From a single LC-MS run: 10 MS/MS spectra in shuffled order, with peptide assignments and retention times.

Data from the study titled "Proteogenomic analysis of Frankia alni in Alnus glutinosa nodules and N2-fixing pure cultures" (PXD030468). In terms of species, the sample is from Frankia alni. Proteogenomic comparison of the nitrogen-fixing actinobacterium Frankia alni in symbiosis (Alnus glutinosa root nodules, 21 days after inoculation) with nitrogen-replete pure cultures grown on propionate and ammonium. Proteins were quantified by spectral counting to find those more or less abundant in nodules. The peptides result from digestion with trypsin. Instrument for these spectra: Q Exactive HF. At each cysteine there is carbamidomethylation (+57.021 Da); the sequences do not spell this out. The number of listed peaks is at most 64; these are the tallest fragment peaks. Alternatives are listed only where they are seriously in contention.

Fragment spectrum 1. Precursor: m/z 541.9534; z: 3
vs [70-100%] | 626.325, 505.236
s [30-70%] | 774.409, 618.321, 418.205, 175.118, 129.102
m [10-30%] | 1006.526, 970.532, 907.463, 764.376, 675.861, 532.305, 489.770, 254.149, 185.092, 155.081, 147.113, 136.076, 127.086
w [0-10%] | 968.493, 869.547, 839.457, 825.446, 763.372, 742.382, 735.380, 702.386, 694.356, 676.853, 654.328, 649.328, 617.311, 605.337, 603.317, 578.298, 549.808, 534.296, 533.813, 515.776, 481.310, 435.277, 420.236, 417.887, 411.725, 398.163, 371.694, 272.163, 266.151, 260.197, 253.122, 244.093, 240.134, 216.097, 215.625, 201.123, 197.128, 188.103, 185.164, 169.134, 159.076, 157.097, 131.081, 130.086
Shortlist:
1) GPDQQKPVGVLSGGER | 99%
Annotated peaks: y_5 505.236, y_6 618.321, internal VG-28 129.102, y_1 175.118, y_8 774.409, y_4 418.205, internal PVG 254.149, y_10 970.532, b_2 155.081, a_2 127.086, b_10 1006.526, b_9 907.463, internal PV-28 169.134, internal PV 197.128, y_12-17^2+ 605.337, b_4 398.163, internal LS 201.123, y_5^2+ 253.122, internal DQ 244.093, internal PDQQKP 694.356, internal VG 157.097, internal DQ-28 216.097
Retention time: 22.8 min

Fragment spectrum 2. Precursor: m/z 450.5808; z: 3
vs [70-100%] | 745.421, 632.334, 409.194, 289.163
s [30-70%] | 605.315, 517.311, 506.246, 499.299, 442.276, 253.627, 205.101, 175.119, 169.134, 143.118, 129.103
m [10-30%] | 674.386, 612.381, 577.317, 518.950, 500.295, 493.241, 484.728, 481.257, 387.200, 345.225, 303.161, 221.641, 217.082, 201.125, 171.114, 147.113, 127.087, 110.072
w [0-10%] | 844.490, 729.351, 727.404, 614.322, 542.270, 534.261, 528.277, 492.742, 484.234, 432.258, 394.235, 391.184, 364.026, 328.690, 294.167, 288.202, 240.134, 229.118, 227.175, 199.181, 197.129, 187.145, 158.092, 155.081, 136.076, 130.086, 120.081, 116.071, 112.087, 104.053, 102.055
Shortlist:
1) RHDPVLDTQLR | 99%
Annotated peaks: y_6 745.421, b_3 409.194, y_5 632.334, y_4 517.311, b_4^2+ 253.627, b_4 506.246, y_1 175.119, b_5 605.315, b_3^2+ 205.101, y_4-18 499.299, internal PV-28 169.134, b_5^2+ 303.161, a_5 577.317, Imm-H 110.072, internal DT 217.082, internal LD-28 201.125, b_3-18 391.184, y_6-18 727.404, Imm-R-17 112.087, internal PV 197.129, y_2 288.202, b_2 294.167, internal LD 229.118, y_1-17 158.092, y_5-18 614.322, y_7 844.490
Retention time: 21.9 min

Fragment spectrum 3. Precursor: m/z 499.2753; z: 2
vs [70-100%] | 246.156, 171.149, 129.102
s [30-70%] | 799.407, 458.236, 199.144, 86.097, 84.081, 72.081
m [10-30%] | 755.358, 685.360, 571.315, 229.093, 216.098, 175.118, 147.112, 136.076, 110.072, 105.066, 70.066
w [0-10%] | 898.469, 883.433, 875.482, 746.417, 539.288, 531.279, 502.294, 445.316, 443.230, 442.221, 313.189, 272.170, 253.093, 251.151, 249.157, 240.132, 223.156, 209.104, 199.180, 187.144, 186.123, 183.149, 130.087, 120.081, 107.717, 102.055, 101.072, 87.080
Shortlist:
1) VVNNIPDAR | 99%
Annotated peaks: a_2 171.149, y_2 246.156, Imm-V 72.081, Imm-L/I 86.097, y_4 458.236, y_7 799.407, b_2 199.144, y_1 175.118, y_5 571.315, Imm-P 70.066, internal NN 229.093, y_6 685.360, y_8 898.469, b_3 313.189
Retention time: 21.8 min

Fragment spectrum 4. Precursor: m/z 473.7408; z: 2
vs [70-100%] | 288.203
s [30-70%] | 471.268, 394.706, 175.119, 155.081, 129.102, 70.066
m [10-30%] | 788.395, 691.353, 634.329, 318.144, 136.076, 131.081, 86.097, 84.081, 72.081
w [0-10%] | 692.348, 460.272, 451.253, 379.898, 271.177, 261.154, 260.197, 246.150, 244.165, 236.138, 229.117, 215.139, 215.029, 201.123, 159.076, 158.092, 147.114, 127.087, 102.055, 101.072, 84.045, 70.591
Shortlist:
1) SAPGYPAQR | 98%
Annotated peaks: y_4 471.268, y_7^2+ 394.706, Imm-P 70.066, y_1 175.119, internal PG 155.081, y_6 691.353, a_2 131.081, Imm-Y 136.076, internal PGY 318.144, y_5 634.329, b_2 159.076, y_1-17 158.092, y_4^2+ 236.138, internal PG-28 127.087, Imm-Q-17 84.045, Imm-Q 101.072
Retention time: 14.1 min

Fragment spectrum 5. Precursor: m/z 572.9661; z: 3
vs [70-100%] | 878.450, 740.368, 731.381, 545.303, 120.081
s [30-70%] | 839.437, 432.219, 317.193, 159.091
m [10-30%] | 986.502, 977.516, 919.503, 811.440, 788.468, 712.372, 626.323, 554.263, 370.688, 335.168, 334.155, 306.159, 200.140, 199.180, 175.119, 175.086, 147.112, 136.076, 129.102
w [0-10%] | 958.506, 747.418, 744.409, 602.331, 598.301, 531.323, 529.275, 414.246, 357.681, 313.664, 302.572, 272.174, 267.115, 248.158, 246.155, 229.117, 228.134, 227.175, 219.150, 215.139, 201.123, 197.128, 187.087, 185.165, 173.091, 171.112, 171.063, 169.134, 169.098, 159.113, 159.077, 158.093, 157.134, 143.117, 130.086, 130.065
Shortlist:
1) ARATGDPAVFWLDAAR | 99%
Annotated peaks: b_8 740.368, Imm-F 120.081, y_6 731.381, y_5 545.303, y_7 878.450, Imm-W 159.091, b_9 839.437, y_3 317.193, y_4 432.219, y_1 175.119, b_10 986.502, a_9 811.440, b_7^2+ 335.168, a_8 712.372, internal FW 334.155, internal FW-28 306.159, y_8 977.516, b_6-18 554.263, b_8^2+ 370.688, internal LD-28 201.123, internal AV-28 143.117, y_6-17^2+ 357.681, a_10 958.506, internal AV 171.112, internal PA 169.098, y_2 246.155, internal LD 229.117, internal AT 173.091, internal TG 159.077, y_1-17 158.093
Retention time: 52.5 min

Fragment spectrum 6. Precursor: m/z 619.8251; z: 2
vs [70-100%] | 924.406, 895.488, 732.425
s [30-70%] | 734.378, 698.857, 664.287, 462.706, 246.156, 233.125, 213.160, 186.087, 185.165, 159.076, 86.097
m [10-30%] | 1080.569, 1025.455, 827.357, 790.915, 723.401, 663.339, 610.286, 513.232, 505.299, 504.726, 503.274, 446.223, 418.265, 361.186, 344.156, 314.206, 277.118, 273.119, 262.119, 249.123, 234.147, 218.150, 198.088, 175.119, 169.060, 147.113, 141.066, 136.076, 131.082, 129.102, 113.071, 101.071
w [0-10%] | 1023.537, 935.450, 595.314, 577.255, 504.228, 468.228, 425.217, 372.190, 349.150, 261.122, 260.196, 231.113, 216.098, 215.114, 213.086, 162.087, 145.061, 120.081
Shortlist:
1) ASGQYLNSSLAK | 99%
Annotated peaks: y_8 895.488, y_7 732.425, Imm-L/I 86.097, b_2 159.076, a_2 131.082, y_1-18 129.102, Imm-Q 101.071, b_3-18 198.088, y_1 147.113, internal SGQ 273.119, y_5 505.299, y_10 1080.569, y_2 218.150, Imm-Y 136.076, b_4 344.156, y_9-18^2+ 503.274, y_4 418.265, b_2-18 141.066, y_3-17 314.206, b_3 216.098, internal GQY 349.150
Retention time: 28.0 min

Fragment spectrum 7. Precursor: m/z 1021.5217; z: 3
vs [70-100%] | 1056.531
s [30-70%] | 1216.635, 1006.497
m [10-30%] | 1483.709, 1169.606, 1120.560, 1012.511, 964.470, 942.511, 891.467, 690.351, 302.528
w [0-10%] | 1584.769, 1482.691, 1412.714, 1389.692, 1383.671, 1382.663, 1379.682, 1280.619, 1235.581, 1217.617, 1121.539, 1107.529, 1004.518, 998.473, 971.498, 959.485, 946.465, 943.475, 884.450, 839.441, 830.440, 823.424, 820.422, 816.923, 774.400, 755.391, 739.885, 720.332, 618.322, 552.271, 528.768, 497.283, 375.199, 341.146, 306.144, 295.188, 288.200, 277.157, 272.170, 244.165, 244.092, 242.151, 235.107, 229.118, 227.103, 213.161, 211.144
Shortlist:
1) DLAQHIAAADPLYVTADQIPNEVLEAER | 99%
Annotated peaks: y_9 1056.531, b_10 1006.497, b_12 1216.635, b_13^2+ 690.351, y_10 1169.606, b_9 891.467, y_13 1483.709, b_13 1379.682, internal DQ 244.092, y_14 1584.769, y_12 1412.714, b_14^2+ 739.885, b_8 820.422, y_8 959.485, y_17-18^2+ 971.498, b_11^2+ 552.271, internal LY 277.157, internal PL 211.144, y_3 375.199, internal PNE 341.146, y_9^2+ 528.768, b_16-18^2+ 816.923, internal QI 242.151, internal VL 213.161, b_2 229.118
Retention time: 60.4 min

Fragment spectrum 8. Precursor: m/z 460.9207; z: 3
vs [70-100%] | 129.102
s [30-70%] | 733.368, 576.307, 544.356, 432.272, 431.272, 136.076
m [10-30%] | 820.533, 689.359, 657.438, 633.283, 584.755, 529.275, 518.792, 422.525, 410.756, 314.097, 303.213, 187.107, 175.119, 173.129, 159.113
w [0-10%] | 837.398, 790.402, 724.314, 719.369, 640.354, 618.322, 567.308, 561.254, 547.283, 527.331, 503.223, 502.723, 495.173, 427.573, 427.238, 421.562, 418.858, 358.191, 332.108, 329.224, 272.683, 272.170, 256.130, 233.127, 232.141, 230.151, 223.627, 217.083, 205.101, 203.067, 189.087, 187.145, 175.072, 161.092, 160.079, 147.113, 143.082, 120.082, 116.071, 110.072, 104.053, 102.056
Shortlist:
1) TKDSEYLLQKR | 99%
Annotated peaks: y_4 544.356, y_9^2+ 576.307, Imm-Y 136.076, y_3 431.272, y_1 175.119, y_5 657.438, y_8^2+ 518.792, y_2 303.213, y_6^2+ 410.756, internal DSE-18 314.097, b_6 724.314, b_7 837.398, b_5 561.254, b_2 230.151, y_10^3+ 13C 427.573, Imm-E 102.056, y_10^2+ 640.354, internal DSE 332.108, y_10^3+ 427.238, internal DSEY 495.173, y_5^2+ 329.224, y_4^2+ 272.683, y_4-17 527.331
Retention time: 16.8 min

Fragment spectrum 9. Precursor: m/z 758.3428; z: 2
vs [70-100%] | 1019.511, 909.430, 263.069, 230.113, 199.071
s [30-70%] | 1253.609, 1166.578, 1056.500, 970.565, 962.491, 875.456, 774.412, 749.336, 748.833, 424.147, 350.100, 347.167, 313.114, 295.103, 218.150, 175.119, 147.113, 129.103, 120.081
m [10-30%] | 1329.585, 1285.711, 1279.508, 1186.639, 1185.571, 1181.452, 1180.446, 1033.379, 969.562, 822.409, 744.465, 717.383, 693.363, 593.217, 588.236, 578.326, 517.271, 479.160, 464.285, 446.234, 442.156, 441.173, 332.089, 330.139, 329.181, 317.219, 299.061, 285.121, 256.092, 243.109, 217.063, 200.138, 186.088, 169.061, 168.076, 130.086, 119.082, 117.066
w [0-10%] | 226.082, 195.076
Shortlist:
1) M(+15.99)DSFGSTGSLAVGDR | 99%
Annotated peaks: y_11 1019.511, b_2 263.069, b_2-64 199.071, parent-18^2+ 749.336, y_12 1166.578, y_9 875.456, y_8 774.412, y_3 347.167, b_3 350.100, Imm-F 120.081, y_10 962.491, y_1 175.119, y_13 1253.609, y_5 517.271, b_3-18 332.089, y_4 446.234, b_4-18 479.160, internal GSLA 329.181, y_7 717.383, y_3-17 330.139
Retention time: 37.5 min

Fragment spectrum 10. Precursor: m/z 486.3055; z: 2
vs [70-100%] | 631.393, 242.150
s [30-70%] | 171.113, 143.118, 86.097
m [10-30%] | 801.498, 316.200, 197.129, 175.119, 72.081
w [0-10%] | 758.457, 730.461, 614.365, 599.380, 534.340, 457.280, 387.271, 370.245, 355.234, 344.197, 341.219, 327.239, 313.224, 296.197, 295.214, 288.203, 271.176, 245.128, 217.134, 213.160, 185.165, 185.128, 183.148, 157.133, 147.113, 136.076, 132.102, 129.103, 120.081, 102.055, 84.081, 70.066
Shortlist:
1) GLAVPFVLR | 99%
Annotated peaks: y_5 631.393, b_3 242.150, b_2 171.113, a_2 143.118, Imm-L/I 86.097, y_5^2+ 316.200, y_7 801.498, Imm-V 72.081, y_1 175.119, internal VP 197.129, a_4 313.224, Imm-P 70.066, internal PF 245.128, Imm-F 120.081, y_6 730.461, internal VPF 344.197, y_4 534.340, y_5-17 614.365, y_3 387.271, internal LA 185.128, b_4 341.219, internal LA-28 157.133, internal PF-28 217.134, internal VL-28 185.165, y_2 288.203, y_2-17 271.176, y_3-17 370.245, internal VL 213.160, internal PFVL 457.280
Retention time: 56.8 min